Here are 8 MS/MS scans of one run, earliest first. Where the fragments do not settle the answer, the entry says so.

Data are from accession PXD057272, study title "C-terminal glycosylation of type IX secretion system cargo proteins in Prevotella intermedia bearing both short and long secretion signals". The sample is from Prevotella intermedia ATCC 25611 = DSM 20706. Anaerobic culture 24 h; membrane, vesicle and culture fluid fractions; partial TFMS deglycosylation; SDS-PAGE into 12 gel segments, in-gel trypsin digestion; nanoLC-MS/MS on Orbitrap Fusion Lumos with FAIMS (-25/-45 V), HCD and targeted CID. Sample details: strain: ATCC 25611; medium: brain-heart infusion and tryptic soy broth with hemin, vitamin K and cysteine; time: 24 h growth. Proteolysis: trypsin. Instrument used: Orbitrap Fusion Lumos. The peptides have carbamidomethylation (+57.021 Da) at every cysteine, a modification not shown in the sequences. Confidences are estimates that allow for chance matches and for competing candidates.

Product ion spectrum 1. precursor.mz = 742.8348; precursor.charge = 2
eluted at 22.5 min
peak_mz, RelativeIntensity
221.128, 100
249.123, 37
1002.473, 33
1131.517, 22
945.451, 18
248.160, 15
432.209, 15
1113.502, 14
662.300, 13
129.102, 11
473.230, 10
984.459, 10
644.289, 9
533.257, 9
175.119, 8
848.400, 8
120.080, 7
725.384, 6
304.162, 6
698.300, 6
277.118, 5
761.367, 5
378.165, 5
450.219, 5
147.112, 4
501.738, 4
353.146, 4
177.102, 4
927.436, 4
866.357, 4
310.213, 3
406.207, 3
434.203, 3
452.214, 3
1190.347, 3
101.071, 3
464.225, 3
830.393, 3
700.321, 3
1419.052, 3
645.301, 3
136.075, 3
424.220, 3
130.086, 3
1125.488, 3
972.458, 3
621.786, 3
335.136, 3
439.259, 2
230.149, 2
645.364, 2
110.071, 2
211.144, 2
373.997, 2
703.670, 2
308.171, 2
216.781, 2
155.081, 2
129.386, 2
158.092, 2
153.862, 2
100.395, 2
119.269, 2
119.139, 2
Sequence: unidentified

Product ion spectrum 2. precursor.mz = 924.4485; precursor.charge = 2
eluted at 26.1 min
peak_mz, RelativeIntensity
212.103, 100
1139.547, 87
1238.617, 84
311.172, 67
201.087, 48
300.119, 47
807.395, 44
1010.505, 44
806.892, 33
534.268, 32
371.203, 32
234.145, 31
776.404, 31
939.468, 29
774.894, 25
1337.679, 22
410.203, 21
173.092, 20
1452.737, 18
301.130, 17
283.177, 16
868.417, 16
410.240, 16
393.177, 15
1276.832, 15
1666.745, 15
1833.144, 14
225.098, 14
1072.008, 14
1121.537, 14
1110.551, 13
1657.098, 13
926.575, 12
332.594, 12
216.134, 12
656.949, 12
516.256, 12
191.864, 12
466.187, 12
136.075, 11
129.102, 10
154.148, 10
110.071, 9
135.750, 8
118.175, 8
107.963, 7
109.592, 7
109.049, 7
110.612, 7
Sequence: no peptide assigned

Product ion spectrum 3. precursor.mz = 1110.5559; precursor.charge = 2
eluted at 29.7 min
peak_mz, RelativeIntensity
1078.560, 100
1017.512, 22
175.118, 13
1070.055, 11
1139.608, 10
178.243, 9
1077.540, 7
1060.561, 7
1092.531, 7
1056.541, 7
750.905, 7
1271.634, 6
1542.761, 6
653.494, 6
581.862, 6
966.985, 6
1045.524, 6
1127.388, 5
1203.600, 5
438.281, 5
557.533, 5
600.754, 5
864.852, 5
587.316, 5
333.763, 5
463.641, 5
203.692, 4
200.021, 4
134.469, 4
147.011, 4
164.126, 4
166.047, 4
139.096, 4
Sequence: unassigned

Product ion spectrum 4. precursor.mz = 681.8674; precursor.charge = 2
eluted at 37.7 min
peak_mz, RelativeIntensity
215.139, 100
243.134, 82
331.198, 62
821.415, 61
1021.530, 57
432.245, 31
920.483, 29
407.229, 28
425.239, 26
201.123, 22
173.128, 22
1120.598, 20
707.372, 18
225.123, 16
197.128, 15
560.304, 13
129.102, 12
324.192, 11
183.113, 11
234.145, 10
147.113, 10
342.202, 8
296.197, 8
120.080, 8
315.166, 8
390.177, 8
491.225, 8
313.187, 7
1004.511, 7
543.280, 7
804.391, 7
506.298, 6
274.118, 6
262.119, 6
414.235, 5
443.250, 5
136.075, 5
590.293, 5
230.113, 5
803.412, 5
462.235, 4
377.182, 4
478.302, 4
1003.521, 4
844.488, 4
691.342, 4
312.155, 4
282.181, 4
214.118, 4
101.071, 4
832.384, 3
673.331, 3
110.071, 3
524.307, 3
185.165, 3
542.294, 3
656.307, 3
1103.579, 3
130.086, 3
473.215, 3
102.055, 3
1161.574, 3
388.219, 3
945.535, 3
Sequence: none found

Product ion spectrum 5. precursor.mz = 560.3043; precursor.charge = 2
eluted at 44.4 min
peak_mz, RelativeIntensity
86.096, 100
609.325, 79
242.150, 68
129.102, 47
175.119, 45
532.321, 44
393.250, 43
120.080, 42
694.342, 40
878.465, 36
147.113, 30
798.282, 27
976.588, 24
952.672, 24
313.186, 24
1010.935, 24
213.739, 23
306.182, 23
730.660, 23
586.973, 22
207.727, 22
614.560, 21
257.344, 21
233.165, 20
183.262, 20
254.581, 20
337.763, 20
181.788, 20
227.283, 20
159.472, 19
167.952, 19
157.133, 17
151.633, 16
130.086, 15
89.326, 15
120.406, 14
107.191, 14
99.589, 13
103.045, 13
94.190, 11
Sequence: unidentified

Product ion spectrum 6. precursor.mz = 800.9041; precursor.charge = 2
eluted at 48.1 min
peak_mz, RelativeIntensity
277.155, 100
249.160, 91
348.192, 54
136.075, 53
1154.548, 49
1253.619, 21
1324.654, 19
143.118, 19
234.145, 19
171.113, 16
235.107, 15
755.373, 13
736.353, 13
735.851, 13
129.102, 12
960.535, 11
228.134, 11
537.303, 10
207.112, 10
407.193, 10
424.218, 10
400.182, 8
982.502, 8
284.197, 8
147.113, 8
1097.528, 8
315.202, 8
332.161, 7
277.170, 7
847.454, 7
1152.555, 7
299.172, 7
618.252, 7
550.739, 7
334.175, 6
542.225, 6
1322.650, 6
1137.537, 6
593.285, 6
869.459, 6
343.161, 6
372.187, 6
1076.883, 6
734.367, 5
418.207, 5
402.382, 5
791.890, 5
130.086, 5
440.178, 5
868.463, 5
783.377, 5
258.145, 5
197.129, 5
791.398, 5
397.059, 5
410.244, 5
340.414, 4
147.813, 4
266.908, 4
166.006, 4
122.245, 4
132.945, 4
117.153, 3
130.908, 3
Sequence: unidentified

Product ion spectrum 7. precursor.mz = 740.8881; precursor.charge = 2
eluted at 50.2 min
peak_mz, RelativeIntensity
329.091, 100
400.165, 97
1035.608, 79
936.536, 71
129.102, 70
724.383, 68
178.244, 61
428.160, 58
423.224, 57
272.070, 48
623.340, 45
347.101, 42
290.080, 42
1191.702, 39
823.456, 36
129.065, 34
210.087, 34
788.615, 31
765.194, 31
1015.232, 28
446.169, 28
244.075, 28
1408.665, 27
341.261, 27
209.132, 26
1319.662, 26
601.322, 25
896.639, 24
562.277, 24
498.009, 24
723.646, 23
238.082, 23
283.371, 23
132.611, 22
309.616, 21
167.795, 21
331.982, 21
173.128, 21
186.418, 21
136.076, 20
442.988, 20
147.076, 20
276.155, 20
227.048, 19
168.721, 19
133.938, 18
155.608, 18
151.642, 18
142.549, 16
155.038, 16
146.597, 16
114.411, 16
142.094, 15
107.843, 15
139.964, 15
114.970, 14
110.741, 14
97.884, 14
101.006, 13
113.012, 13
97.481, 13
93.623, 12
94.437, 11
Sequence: KGGSLENAITYAEK, tentative, 55%
Annotation: 129.102 [y1-H2O], 724.383 [y6], 136.076 [immonium Y], 276.155 [y2]

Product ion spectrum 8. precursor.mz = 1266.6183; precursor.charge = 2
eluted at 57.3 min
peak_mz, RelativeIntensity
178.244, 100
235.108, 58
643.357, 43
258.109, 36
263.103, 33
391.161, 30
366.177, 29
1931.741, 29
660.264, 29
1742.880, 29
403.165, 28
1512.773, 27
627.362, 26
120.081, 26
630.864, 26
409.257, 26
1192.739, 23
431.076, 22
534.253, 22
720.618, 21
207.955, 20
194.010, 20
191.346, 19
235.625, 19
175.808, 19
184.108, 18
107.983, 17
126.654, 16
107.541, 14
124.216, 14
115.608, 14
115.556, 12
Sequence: unknown